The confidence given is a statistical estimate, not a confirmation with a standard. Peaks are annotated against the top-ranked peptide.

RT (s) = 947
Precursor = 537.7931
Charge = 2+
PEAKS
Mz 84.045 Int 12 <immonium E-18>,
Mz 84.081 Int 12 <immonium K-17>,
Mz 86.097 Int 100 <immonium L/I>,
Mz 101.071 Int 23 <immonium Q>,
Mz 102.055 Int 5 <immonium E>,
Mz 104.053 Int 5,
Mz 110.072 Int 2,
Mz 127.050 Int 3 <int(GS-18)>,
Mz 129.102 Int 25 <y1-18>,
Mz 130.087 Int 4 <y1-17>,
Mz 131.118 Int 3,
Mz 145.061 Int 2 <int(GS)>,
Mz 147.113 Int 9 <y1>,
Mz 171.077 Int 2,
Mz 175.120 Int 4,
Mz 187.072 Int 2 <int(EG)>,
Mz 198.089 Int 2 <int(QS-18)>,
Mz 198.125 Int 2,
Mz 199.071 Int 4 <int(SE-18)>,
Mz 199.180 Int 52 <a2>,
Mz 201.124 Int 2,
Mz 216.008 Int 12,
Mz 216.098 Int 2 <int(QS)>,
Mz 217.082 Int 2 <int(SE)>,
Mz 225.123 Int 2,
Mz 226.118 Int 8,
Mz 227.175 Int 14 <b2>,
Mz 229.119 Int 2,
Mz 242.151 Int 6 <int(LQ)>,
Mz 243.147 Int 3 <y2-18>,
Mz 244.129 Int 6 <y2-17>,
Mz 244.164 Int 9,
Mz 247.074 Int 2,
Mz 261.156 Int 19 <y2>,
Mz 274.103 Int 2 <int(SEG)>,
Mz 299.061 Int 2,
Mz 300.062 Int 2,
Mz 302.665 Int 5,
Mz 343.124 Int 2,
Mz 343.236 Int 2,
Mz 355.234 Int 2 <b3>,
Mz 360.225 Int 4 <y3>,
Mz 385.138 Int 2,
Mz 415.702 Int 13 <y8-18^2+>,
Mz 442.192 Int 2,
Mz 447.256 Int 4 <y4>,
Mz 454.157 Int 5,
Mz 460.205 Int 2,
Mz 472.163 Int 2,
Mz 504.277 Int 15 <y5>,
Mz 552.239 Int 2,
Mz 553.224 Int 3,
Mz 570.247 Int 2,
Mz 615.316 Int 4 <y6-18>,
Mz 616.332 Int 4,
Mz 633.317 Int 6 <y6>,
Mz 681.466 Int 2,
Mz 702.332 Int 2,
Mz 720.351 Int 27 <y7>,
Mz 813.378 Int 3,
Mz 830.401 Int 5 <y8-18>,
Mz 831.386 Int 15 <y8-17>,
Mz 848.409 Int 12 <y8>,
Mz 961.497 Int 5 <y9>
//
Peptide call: ILQSEGSVNK, high
Elemental formula: C45H79N13O17
Calculated monoisotopic mass: 1073.5717 Da
Error: -0.0 ppm
Backbone bonds with an ion: 9 of 9
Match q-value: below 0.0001
From protein: Dihydrolipoamide acetyltransferase component of pyruvate dehydrogenase complex (A0A068Y5U3)
Observed mass: 1073.572 Da
Residues the ladder does not order: none

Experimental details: The sample is from Echinococcus multilocularis. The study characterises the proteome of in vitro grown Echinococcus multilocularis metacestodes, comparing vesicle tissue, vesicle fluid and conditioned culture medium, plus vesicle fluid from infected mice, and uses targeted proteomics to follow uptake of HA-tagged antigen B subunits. The protease here was trypsin. Fragmentation was done with HCD.